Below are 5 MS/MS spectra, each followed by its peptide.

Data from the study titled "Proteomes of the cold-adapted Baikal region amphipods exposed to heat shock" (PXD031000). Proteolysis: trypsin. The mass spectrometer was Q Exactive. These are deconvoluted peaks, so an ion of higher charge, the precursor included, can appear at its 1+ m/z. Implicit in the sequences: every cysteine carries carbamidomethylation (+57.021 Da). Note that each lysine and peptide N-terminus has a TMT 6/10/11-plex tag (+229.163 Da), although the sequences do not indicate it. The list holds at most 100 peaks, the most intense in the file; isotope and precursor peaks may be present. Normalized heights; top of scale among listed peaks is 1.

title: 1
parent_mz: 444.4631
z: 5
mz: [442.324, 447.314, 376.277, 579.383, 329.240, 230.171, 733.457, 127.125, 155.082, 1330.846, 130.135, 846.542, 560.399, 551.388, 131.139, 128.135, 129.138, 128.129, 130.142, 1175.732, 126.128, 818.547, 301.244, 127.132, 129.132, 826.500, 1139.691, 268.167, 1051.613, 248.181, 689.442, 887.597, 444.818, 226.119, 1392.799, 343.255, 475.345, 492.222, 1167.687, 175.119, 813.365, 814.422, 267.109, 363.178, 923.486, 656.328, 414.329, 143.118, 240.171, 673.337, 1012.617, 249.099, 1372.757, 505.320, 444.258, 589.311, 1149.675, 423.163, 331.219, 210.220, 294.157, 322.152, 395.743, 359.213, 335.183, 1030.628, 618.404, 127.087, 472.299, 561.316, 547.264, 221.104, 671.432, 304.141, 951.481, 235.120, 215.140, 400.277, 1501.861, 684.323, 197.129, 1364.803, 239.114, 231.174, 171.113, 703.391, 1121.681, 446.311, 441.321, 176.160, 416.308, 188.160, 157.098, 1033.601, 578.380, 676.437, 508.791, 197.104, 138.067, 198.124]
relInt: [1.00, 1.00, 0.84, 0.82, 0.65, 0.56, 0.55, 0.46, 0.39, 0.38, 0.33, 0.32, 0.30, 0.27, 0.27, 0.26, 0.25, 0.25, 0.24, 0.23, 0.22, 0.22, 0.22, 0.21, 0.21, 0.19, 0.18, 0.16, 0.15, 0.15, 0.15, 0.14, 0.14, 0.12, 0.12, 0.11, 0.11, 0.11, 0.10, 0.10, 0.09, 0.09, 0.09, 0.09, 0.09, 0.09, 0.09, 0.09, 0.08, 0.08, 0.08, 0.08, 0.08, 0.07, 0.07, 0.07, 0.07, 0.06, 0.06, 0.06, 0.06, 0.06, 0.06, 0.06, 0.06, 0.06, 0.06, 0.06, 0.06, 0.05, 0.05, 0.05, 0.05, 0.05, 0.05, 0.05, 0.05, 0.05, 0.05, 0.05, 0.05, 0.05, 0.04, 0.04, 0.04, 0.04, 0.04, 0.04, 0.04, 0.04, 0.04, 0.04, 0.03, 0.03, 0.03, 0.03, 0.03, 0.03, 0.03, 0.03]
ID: VLHPGLPSHPQHELAK
P(correct): 0.99
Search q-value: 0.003
Stretches of unproven order: P10-Q11
Marked peaks: y1 +K = 376.277, y2 +A = 447.314, y3 +L = 560.399, y4 +E = 689.442, y5 +H = 826.500, y7 +PQ = 1051.613, y10 +PSH = 1372.757, b1 +V = 329.240, b2 +L = 442.324, b3 +H = 579.383, b4 +P = 676.437, b5 +G = 733.457, b6 +L = 846.542, b7 2+ +P = 472.299, b8 +S = 1030.628, b9 +H = 1167.687, b11 +PQ = 1392.799, y4-H2O = 671.432, y7-H2O = 1033.601, b8-H2O = 1012.617, b9-H2O = 1149.675, a1 = 301.244, a2 = 414.329, a3 = 551.388, a6 = 818.547, a9 = 1139.691, a11 = 1364.803, internal PG-CO = 127.087, internal GL-CO = 143.118, internal PG = 155.082, internal GL = 171.113, internal PQ-CO = 198.124, internal PQ = 226.119, internal HP = 235.120, internal HE-CO = 239.114, internal HE-H2O = 249.099, internal HE = 267.109, internal PGL = 268.167, internal PSH-H2O = 304.141, internal PSH = 322.152, internal HPQ = 363.178, internal PQHE = 492.222, internal PSHPQ = 547.264, internal PGLPSH = 589.311, internal PSHPQH = 684.323, intact tag = 230.171, tag reporter = 126.128, tag reporter = 127.125, tag reporter = 127.132, tag reporter = 128.129, tag reporter = 128.135, tag reporter = 129.132, tag reporter = 129.138, tag reporter = 130.135, tag reporter = 130.142, tag reporter = 131.139, intact tag M+1 = 231.174

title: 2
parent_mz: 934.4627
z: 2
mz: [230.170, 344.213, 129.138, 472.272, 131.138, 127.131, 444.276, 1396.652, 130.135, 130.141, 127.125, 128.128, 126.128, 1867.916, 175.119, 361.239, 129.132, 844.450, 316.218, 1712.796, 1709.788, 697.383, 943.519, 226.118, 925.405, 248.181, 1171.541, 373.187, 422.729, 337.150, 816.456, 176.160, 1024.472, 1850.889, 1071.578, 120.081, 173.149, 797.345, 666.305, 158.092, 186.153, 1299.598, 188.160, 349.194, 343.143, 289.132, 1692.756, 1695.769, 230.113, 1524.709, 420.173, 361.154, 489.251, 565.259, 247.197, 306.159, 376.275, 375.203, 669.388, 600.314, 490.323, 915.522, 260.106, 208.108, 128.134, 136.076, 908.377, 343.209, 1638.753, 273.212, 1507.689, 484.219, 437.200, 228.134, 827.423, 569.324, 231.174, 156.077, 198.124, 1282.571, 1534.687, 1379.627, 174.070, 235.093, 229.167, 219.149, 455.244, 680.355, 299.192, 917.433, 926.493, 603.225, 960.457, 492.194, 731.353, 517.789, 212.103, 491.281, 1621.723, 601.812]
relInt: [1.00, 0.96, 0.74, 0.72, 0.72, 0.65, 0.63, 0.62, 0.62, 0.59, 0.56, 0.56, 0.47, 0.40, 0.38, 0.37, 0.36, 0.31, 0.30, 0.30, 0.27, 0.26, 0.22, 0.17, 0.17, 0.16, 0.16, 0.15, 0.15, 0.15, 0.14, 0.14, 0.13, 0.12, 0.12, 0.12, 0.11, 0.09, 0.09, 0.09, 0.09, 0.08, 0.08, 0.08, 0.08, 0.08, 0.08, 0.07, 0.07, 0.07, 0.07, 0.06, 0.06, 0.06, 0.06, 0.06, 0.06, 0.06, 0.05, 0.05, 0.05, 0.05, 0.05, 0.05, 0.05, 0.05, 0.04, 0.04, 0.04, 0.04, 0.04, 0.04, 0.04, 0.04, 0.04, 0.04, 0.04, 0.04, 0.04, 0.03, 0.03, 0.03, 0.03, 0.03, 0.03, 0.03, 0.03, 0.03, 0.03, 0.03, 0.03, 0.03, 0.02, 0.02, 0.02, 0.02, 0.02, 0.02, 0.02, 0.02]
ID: NQPQFVQMTQMMR
P(correct): 0.99
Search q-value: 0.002
Stretches of unproven order: none
Marked peaks: y1 +R = 175.119, y2 +M = 306.159, y3 +M = 437.200, y4 +Q = 565.259, y5 +T = 666.305, y6 +M = 797.345, y7 +Q = 925.405, y8 +V = 1024.472, y9 +F = 1171.541, y10 +Q = 1299.598, y11 +P = 1396.652, y12 +Q = 1524.709, b1 +N = 344.213, b2 +Q = 472.272, b3 +P = 569.324, b4 +Q = 697.383, b5 +F = 844.450, b6 +V = 943.519, b7 +Q = 1071.578, y1-NH3 = 158.092, y2-NH3 = 289.132, y3-NH3 = 420.173, y7-NH3 = 908.377, y10-NH3 = 1282.571, y11-NH3 = 1379.627, y12-NH3 = 1507.689, b2-NH3 = 455.244, b4-NH3 = 680.355, b5-NH3 = 827.423, b6-NH3 = 926.493, a1 = 316.218, a2 = 444.276, a4 = 669.388, a5 = 816.456, a6 = 915.522, prec = 1867.916, internal QP-CO = 198.124, internal TQ-H2O = 212.103, internal QP = 226.118, internal VQ = 228.134, internal TQ = 230.113, internal QM = 260.106, internal QMT-H2O = 343.143, internal QMT = 361.154, internal PQF = 373.187, internal QFV = 375.203, internal MTQM = 492.194, internal PQFVQ = 600.314, internal PQFVQM = 731.353, imm. F = 120.081, intact tag = 230.170, tag reporter = 126.128, tag reporter = 127.125, tag reporter = 127.131, tag reporter = 128.128, tag reporter = 128.134, tag reporter = 129.132, tag reporter = 129.138, tag reporter = 130.135, tag reporter = 130.141, tag reporter = 131.138, intact tag M+1 = 231.174

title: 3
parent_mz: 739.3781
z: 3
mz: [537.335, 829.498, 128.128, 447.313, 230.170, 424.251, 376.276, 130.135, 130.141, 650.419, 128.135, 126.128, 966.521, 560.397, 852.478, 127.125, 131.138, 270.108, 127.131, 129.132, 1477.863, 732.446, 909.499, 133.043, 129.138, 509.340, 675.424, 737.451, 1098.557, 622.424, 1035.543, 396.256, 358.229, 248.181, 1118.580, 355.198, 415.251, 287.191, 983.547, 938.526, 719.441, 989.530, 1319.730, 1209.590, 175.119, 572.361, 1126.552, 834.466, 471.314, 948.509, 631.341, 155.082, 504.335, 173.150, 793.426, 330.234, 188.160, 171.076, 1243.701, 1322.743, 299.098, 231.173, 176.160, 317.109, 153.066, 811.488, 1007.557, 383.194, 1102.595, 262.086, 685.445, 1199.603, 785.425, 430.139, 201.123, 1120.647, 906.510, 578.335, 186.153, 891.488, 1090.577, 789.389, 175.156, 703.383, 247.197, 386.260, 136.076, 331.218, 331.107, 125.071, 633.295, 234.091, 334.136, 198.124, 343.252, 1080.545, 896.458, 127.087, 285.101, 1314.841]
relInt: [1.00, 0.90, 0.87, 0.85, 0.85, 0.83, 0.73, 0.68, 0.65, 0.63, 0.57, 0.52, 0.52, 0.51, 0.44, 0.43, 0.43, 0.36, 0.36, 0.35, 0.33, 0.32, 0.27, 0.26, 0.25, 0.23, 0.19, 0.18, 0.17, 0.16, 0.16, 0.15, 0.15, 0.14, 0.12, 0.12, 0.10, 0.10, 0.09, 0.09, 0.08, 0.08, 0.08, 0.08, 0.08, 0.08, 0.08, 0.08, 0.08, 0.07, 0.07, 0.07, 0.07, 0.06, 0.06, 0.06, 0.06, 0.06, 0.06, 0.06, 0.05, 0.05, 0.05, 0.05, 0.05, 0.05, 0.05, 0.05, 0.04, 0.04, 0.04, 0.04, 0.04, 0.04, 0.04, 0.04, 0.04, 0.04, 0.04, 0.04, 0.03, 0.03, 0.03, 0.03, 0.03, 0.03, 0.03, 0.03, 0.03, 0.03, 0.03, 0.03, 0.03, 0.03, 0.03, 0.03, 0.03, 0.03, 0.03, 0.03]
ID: GHIISDGGCTCPGDIAK
P(correct): 0.99
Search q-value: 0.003
Stretches of unproven order: none
Marked peaks: y1 +K = 376.276, y2 +A = 447.313, y3 +I = 560.397, y4 +D = 675.424, y5 +G = 732.446, y6 +P = 829.498, y6 2+ = 415.251, y7 +C = 989.530, y8 +T = 1090.577, b1 +G = 287.191, b2 +H = 424.251, b3 +I = 537.335, b4 +I = 650.419, b5 +S = 737.451, b6 +D = 852.478, b7 +G = 909.499, b8 +G = 966.521, b9 +C = 1126.552, y6-H2O = 811.488, b5-H2O = 719.441, b6-H2O = 834.466, b7-H2O = 891.488, b8-H2O = 948.509, b10-H2O = 1209.590, a2 = 396.256, a3 = 509.340, a4 = 622.424, a8 = 938.526, a9 = 1098.557, internal PG-CO = 127.087, internal PG = 155.082, internal IS = 201.123, internal CT-CO = 234.091, internal CT = 262.086, internal PGD = 270.108, internal SDGG = 317.109, internal PGDI = 383.194, internal CPGD = 430.139, imm. C(cam) = 133.043, intact tag = 230.170, tag reporter = 126.128, tag reporter = 127.125, tag reporter = 127.131, tag reporter = 128.128, tag reporter = 128.135, tag reporter = 129.132, tag reporter = 129.138, tag reporter = 130.135, tag reporter = 130.141, tag reporter = 131.138, intact tag M+1 = 231.173

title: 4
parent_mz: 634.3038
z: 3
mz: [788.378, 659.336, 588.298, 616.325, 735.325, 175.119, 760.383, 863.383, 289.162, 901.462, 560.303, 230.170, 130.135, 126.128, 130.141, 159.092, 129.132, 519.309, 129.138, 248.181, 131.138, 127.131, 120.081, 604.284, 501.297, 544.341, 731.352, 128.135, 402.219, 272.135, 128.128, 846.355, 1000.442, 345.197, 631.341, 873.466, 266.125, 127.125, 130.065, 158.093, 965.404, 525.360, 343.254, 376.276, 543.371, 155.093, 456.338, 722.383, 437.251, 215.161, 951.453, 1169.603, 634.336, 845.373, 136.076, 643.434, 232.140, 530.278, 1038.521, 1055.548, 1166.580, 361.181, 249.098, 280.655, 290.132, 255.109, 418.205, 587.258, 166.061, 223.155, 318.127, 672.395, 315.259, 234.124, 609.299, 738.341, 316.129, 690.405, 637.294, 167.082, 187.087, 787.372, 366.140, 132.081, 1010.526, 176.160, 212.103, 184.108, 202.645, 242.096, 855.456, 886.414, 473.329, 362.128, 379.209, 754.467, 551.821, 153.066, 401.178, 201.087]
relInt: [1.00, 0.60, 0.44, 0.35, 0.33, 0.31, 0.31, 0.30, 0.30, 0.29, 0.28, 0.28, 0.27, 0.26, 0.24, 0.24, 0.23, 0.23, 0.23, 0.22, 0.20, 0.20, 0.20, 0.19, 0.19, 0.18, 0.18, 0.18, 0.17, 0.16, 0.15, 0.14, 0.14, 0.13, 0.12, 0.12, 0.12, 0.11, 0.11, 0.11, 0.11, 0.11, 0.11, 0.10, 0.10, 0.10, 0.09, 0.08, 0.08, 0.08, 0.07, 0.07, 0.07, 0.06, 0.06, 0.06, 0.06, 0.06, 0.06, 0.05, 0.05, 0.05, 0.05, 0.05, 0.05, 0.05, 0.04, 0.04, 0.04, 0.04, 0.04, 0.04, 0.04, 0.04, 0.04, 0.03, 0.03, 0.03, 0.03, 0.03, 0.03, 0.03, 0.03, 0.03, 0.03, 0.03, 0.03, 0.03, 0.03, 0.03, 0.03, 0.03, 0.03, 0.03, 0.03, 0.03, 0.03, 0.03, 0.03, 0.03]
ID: DGWAELHQMWENR
P(correct): 0.99
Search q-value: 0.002
Stretches of unproven order: none
Marked peaks: y1 +R = 175.119, y2 +N = 289.162, y3 +E = 418.205, y4 +W = 604.284, y5 +M = 735.325, y6 +Q = 863.383, y7 +H = 1000.442, b1 +D = 345.197, b2 +G = 402.219, b3 +W = 588.298, b4 +A = 659.336, b5 +E = 788.378, b6 +L = 901.462, b7 +H = 1038.521, b8 +Q = 1166.580, y1-NH3 = 158.093, y2-NH3 = 272.135, y3-NH3 = 401.178, y4-NH3 = 587.258, y6-H2O = 845.373, y6-NH3 = 846.355, a3 = 560.303, a4 = 631.341, a5 = 760.383, a6 = 873.466, a7 = 1010.526, internal AE = 201.087, internal HQ = 266.125, internal MW-CO = 290.132, internal WE = 316.129, internal MW = 318.127, internal LHQ = 379.209, imm. W = 159.092, intact tag = 230.170, tag reporter = 126.128, tag reporter = 127.125, tag reporter = 127.131, tag reporter = 128.128, tag reporter = 128.135, tag reporter = 129.132, tag reporter = 129.138, tag reporter = 130.135, tag reporter = 130.141, tag reporter = 131.138

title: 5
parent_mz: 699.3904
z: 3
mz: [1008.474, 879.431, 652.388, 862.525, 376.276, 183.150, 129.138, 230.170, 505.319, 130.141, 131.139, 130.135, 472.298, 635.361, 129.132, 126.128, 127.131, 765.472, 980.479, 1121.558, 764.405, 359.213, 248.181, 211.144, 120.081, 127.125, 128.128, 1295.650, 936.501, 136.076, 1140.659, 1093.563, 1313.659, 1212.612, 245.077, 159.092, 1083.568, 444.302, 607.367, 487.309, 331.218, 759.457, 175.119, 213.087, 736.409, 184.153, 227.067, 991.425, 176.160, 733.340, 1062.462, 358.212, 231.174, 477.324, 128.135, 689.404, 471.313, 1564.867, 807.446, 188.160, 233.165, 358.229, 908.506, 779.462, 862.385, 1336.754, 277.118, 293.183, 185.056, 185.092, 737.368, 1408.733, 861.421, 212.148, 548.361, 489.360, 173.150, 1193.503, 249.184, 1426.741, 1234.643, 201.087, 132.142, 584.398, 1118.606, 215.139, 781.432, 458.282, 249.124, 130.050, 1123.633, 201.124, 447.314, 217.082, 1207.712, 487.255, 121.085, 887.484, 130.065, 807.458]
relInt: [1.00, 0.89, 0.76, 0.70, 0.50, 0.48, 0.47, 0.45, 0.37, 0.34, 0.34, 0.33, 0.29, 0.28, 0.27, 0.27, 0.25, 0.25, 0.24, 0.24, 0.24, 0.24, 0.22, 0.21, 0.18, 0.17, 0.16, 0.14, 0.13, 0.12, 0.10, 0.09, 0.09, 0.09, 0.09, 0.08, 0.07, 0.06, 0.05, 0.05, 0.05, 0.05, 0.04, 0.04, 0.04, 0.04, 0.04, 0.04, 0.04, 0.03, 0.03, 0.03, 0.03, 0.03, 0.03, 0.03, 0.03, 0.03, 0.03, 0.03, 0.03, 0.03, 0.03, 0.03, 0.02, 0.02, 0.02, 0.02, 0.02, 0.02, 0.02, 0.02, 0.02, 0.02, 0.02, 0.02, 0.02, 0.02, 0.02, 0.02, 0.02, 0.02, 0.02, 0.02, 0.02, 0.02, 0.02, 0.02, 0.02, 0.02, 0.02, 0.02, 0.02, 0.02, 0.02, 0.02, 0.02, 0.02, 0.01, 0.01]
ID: ELYEDELIPLFEK
P(correct): 0.99
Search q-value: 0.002
Stretches of unproven order: none
Marked peaks: y1 +K = 376.276, y2 +E = 505.319, y3 +F = 652.388, y4 +L = 765.472, y5 +P = 862.525, b1 +E = 359.213, b2 +L = 472.298, b3 +Y = 635.361, b4 +E = 764.405, b5 +D = 879.431, b6 +E = 1008.474, b7 +L = 1121.558, b8 +I = 1234.643, y2-H2O = 487.309, b5-H2O = 861.421, a1 = 331.218, a2 = 444.302, a3 = 607.367, a4 = 736.409, a6 = 980.479, a7 = 1093.563, internal IP-CO = 183.150, internal IP = 211.144, internal ED-CO = 217.082, internal ED-H2O = 227.067, internal ED = 245.077, internal FE-CO = 249.124, internal FE = 277.118, internal PLF = 358.212, internal PLFE = 487.255, imm. F = 120.081, imm. Y = 136.076, intact tag = 230.170, tag reporter = 126.128, tag reporter = 127.125, tag reporter = 127.131, tag reporter = 128.128, tag reporter = 128.135, tag reporter = 129.132, tag reporter = 129.138, tag reporter = 130.135, tag reporter = 130.141, tag reporter = 131.139, imm. F M+1 = 121.085, tag reporter M+1 = 132.142, internal IP-CO M+1 = 184.153, internal IP M+1 = 212.148, intact tag M+1 = 231.174